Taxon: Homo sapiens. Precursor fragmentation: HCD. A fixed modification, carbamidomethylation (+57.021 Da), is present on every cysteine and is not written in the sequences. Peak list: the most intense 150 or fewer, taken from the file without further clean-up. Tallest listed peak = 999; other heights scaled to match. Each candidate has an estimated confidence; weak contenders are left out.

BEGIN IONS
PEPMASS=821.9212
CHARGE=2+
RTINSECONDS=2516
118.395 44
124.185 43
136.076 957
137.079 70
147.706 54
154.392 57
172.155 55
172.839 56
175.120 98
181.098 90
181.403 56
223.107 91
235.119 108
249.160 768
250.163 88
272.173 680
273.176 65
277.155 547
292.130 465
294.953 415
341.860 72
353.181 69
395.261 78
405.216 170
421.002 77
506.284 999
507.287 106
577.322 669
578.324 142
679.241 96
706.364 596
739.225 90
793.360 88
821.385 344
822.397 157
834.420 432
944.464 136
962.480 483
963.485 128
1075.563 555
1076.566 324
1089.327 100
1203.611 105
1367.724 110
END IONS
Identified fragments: 175.120 y(1); 272.173 y(2); 506.284 y(4); 577.322 y(5); 706.364 y(6); 834.420 y(7); 962.480 y(8); 1075.563 y(9); 1203.611 y(10); 277.155 b(2); 944.464 y(8)-H2O; 249.160 a(2); 235.119 internal PH; 292.130 internal YQ; 405.216 internal LYQ; 136.076 Imm-Y; 137.079 Imm-Y M+1; 250.163 a(2) M+1; 273.176 y(2) M+1; 507.287 y(4) M+1; 578.324 y(5) M+1; 963.485 y(8) M+1; 1076.566 y(9) M+1
Sequence: YLYQLQQEAPHPR, 99%
Modifications: none
Molecular formula: C75H111N21O21
Theoretical neutral mass: 1641.8263 Da
Intensity explained: 79%
Cleavages seen: 10 of 12
Protein: N-chimaerin (CHN1, P15882)